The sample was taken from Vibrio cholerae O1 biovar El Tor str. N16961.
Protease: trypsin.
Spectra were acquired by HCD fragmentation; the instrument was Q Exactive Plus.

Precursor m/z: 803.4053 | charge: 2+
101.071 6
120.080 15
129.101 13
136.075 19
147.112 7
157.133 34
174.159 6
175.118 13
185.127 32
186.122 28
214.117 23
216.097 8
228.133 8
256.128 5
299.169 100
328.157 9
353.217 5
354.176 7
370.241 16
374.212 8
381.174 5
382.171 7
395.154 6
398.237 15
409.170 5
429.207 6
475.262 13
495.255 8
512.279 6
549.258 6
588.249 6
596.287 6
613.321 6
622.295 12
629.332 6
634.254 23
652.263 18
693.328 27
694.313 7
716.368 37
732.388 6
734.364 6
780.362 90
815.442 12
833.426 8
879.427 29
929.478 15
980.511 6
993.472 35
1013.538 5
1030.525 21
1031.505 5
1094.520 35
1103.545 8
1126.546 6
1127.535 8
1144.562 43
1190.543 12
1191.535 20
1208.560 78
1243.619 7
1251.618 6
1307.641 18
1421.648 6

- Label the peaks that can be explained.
  101.071: imm Q, 157.133: a2, 175.118: y1, 185.127: b2, 186.122: int(NV-CO), 214.117: int(NV), 216.097: int(NT), 228.133: int(IN), 299.169: b3, 328.157: int(NVN), 370.241: a4, 374.212: y3, 382.171: y7-NH3^2, 398.237: b4, 429.207: int(NVNT), 475.262: y4, 495.255: b5-NH3, 512.279: b5, 613.321: b6, 622.295: y5, 629.332: y6-CH4SO, 693.328: y6, 716.368: y7-CH4SO, 780.362: y7, 879.427: y8, 929.478: y9-CH4SO, 993.472: y9, 1030.525: y10-CH4SO, 1094.520: y10, 1144.562: y11-CH4SO, 1190.543: y11-H2O, 1191.535: y11-NH3, 1208.560: y11, 1307.641: y12

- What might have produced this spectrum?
  AINVNTNVSAM[Oxidation]TAQR
Reliability: high, 99%

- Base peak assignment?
  The ion at m/z 299.169 is b3, corresponding to the first 3 residues (AIN), charge 1+.

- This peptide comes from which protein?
  Flagellin B (flaB, P0C6C4), residues 2 to 16.